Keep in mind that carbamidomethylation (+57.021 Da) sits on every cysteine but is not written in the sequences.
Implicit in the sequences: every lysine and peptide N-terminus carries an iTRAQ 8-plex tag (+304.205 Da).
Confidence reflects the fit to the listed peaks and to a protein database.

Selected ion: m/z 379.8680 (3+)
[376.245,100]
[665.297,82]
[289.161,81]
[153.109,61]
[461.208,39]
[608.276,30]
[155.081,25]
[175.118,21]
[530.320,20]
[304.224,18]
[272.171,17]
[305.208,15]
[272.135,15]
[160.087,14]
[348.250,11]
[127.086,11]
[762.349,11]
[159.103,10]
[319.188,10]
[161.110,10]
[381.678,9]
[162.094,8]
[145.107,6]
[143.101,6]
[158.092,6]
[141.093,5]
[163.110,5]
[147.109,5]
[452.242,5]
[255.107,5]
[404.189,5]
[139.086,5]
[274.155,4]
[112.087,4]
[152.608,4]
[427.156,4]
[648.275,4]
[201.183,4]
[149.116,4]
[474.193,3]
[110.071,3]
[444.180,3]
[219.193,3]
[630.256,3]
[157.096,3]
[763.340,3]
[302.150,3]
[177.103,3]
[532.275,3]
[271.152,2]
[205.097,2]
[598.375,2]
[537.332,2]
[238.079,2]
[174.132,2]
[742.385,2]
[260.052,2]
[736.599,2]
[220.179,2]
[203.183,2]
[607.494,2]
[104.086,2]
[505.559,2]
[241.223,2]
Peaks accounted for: 112.087 -> imm R-NH3; 127.086 -> int. PG-CO; 155.081 -> int. PG; 158.092 -> y1-NH3; 175.118 -> y1; 177.103 -> int. GF-CO; 205.097 -> int. GF; 271.152 -> y2-H2O; 272.135 -> y2-NH3; 289.161 -> y2; 302.150 -> int. PGF; 305.208 -> intact tag; 348.250 -> a1; 376.245 -> b1; 381.678 -> y7(2+); 404.189 -> y3; 444.180 -> y4-NH3; 461.208 -> y4; 474.193 -> int. PGFGD; 530.320 -> b3; 608.276 -> y5; 648.275 -> y6-NH3; 665.297 -> y6; 762.349 -> y7; 763.340 -> y7 M+1
Peptide: APGFGDNR
Probability correct: 0.99
Modifications: only the fixed ones
Molecular formula: C42[13C]7H76N15[15N]O15
Mass error: -5.2 ppm
Explained intensity: 67%
Bonds covered: 7 of 7
Observed mass: 1136.582 Da
Residues the ladder does not order: none

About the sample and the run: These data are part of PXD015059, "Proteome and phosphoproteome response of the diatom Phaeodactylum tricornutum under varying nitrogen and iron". Material from Phaeodactylum tricornutum was analysed. Recorded for this sample: material: cells; fraction: fraction 2. Spectra from LTQ Orbitrap Velos.